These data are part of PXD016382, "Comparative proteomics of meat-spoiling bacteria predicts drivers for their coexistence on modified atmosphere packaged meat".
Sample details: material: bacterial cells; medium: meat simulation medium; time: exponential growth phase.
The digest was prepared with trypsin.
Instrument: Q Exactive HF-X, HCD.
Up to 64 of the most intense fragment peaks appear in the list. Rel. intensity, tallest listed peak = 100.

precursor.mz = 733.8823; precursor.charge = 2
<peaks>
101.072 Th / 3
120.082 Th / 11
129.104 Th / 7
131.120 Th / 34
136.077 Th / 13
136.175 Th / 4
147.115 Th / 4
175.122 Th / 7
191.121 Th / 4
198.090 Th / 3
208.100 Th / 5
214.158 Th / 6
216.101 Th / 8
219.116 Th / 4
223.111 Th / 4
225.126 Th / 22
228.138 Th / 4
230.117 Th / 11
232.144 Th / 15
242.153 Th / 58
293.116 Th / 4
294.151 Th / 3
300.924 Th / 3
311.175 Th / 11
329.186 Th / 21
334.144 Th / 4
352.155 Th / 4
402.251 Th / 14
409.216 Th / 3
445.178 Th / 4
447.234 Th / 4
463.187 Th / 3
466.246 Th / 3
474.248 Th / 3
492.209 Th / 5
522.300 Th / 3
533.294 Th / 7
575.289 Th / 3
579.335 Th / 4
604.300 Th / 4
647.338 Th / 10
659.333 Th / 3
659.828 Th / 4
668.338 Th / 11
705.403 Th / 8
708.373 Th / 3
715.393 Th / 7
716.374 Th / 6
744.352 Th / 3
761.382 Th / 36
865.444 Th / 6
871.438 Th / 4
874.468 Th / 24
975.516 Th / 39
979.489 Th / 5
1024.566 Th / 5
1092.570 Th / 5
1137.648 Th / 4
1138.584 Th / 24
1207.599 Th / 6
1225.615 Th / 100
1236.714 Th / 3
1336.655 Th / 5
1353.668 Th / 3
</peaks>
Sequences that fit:
1) IQSYTINNMGIGR, probability 99%
Modified residues: none; Chemical formula: C62H103N19O20S; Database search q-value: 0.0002; Observed mass: 1465.750 Da
Fragment annotation: y11 1225.615 | b2 242.153 | y9 975.516 | y7 761.382 | y8 874.468 | y10 1138.584 | b2-NH3 225.126 | b3 329.186 | y2 232.144 | y4 402.251 | immonium Y 136.077 | b3-H2O 311.175 | y12-H2O^2 668.338 | y6 647.338 | int(QS) 216.101 | y5 533.294 | y1 175.122 | y11-H2O 1207.599 | a2 214.158 | y12-NH3 1336.655 | y11-H2O^2 604.300 | int(SYT-H2O) 334.144 | int(IN) 228.138 | int(SYT) 352.155 | b5-H2O 575.289 | int(QS-H2O) 198.090 | y7-NH3 744.352 | y12 1353.668 | immonium Q 101.072